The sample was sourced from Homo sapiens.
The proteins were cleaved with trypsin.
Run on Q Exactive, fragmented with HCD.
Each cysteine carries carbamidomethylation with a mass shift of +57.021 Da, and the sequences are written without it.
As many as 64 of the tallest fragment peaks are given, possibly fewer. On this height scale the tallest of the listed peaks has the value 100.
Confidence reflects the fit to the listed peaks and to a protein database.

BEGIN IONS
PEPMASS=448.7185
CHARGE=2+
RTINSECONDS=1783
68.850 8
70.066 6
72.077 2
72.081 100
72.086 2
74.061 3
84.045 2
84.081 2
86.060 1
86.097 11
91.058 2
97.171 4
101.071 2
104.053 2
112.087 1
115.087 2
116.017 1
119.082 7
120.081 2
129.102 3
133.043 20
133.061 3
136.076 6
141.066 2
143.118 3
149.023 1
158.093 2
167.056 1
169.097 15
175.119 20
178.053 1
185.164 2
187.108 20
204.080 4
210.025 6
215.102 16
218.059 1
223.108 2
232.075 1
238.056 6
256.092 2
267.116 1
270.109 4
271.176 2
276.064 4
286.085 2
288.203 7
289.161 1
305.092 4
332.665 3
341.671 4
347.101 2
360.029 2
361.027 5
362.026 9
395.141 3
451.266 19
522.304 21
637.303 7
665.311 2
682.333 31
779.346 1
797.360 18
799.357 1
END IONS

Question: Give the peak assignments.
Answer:
- imm. V, 72.08
- imm. L/I, 86.10
- imm. R-NH3, 112.09
- imm. C(cam), 133.04
- imm. Y, 136.08
- y1-NH3, 158.09
- y1, 175.12
- a2, 187.11
- internal-CA-CO, 204.08
- b2, 215.10
- internal-CA, 232.08
- y2-NH3, 271.18
- internal-DC, 276.06
- y2, 288.20
- y5²⁺, 341.67
- internal-DCA, 347.10
- internal-CAY, 395.14
- y3, 451.27
- y4, 522.30
- y5-NH3, 665.31
- y5, 682.33
- y6-H2O, 779.35
- y6, 797.36

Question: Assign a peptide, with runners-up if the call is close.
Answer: VDCAYLR - near certain, 99%